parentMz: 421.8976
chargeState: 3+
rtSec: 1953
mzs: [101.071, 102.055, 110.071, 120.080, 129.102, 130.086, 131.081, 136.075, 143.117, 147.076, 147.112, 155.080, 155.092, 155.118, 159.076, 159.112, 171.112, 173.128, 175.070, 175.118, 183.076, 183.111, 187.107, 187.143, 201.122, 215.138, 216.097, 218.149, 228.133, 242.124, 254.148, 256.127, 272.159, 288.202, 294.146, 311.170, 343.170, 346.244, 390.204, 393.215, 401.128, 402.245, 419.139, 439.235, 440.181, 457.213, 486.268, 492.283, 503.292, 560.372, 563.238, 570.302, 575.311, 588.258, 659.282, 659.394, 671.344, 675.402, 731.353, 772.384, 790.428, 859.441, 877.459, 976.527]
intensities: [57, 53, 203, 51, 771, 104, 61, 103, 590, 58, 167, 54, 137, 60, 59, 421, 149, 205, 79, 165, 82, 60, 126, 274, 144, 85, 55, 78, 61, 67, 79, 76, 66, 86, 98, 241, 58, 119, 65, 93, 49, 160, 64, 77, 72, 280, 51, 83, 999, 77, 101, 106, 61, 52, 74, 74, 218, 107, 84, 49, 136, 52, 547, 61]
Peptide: LSSVSDDTIKAK
ID confidence: very strong, 99%
Modifications: none
Calculated mass: 1262.6718 Da
Precursor error: -0.7 ppm
Share of listed intensity explained: 30%
Species: Vibrio cholerae
Order taken from the database: L1-S2, T8-I9
Labelled peaks:
y1-H2O 129.102
y1-NH3 130.086
y1 147.112
a2 173.128
b2-H2O 183.111
b2 201.122
y2 218.149
y3 346.244
internal SDDT 419.139
y8 2+ 439.235
y5 560.372
y6 675.402
y7 790.428
y8-H2O 859.441
y8 877.459
y9 976.527

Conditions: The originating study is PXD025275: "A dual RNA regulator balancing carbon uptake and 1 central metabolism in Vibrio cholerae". Organism: Vibrio cholerae O1 biovar El Tor str. N16961. Co-immunoprecipitation proteomics to identify proteins binding the small protein VcdP in Vibrio cholerae. Wild-type cells carrying an empty vector control or a SPA-tagged VcdP over-expression plasmid were pulled down with anti-FLAG antibody, in three replicates each. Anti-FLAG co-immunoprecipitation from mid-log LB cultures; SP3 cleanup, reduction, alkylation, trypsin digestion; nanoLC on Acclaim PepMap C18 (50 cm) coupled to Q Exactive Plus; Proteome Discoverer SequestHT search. Conditions of this sample: material: cell lysate immunoprecipitate; genotype: wild type with SPA-tagged vcdP over-expression plasmid; treatment: anti-FLAG pull-down; medium: LB; time: mid-log phase. For digestion, trypsin was used. Peptides were fragmented with HCD and the spectra were recorded on Q Exactive Plus.